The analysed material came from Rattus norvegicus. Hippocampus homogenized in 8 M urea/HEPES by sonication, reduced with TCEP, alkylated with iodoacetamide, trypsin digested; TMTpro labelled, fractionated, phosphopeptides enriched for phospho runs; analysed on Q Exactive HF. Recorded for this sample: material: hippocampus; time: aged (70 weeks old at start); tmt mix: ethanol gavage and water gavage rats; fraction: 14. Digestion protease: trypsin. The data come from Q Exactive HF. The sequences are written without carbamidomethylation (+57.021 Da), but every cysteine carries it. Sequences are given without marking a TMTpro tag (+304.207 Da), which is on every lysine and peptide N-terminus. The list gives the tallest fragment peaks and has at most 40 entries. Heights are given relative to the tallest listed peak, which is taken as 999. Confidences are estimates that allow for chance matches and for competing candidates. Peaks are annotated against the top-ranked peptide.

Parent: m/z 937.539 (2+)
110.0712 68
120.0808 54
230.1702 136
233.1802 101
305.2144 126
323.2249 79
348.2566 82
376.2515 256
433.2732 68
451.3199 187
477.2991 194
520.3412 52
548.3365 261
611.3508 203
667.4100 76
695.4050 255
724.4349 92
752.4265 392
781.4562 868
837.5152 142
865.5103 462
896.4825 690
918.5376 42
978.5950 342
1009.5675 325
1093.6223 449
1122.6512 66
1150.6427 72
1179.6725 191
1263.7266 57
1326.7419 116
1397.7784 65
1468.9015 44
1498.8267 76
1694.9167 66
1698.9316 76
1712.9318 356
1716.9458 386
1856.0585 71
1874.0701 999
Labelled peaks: y1 451.3199, y2 611.3508, y3 724.4349, y4 781.4562, y5 896.4825, y6 1009.5675, y7 1122.6512, y8 1179.6725, y9 1326.7419, y10 1397.7784, y11 1498.8267, b1 376.2515, b2 477.2991, b3 548.3365, b4 695.4050, b5 752.4265, b6 865.5103, b7 978.5950, b8 1093.6223, b9 1150.6427, b10 1263.7266, a1 348.2566, a3 520.3412, a4 667.4100, a6 837.5152, precursor 1874.0701, imm F 120.0808, intact tag 305.2144
Best hit: ATAFGILN(deam)GLCK
Match probability: 0.99
Chemical formula: C72[13C]14H142N16[15N]4O23S; Calculated monoisotopic mass: 1873.0629 Da; Explained intensity: 83%; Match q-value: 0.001; Source protein: Synaptic vesicle glycoprotein 2B (Sv2b, Q63564); Position in protein: 624-635; Species: Rattus norvegicus; Residues whose order the peaks leave open: none